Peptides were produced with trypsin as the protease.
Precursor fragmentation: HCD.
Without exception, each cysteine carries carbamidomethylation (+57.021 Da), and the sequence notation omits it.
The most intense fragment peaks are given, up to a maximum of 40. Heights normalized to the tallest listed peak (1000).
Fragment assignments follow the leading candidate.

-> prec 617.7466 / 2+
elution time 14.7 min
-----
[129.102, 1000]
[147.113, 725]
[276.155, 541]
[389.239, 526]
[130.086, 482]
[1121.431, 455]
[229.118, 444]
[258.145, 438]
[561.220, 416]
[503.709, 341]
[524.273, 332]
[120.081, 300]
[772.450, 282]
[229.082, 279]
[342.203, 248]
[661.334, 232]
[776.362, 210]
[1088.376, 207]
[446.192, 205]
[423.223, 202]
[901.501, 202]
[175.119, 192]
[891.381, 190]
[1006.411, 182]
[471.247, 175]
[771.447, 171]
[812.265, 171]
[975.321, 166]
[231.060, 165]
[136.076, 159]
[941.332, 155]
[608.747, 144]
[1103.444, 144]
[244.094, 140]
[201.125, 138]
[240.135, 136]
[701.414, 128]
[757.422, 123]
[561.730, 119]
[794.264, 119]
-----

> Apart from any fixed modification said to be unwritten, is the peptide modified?
Yes, this peptide has acetylation on the N-terminus.

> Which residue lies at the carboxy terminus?
Residue: lysine (K).

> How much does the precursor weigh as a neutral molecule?
Using (m/z − 1.00728) × 2, the mass is 1233.479 Da.

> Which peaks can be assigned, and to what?
* 129.102 = y1-H2O
* 147.113 = y1
* 276.155 = y2
* 130.086 = y1-NH3
* 1121.431 = y9
* 258.145 = y2-H2O
* 561.220 = y9++
* 503.709 = y8++
* 524.273 = y4
* 120.081 = imm F
* 229.082 = b2
* 661.334 = y5
* 776.362 = y6
* 1088.376 = b9
* 446.192 = y7++
* 423.223 = y3
* 891.381 = y7
* 1006.411 = y8
* 812.265 = b7
* 231.060 = int(DD)
* 941.332 = b8-H2O
* 608.747 = p-H2O++
* 1103.444 = y9-H2O
* 794.264 = b7-H2O

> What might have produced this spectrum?
[Acetyl]-ADDDDHTFEK [firm]

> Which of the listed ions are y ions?
y1, y2, y3, y4, y5, y6, y7, y8 and y9.

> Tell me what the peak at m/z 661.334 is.
The m/z 661.334 peak is y5, meaning the last 5 residues (HTFEK), charge 1+.

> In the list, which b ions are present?
b2, b7 and b9.

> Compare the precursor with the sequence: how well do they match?
That is an error of +0.1 ppm, since the calculated m/z is 617.7466.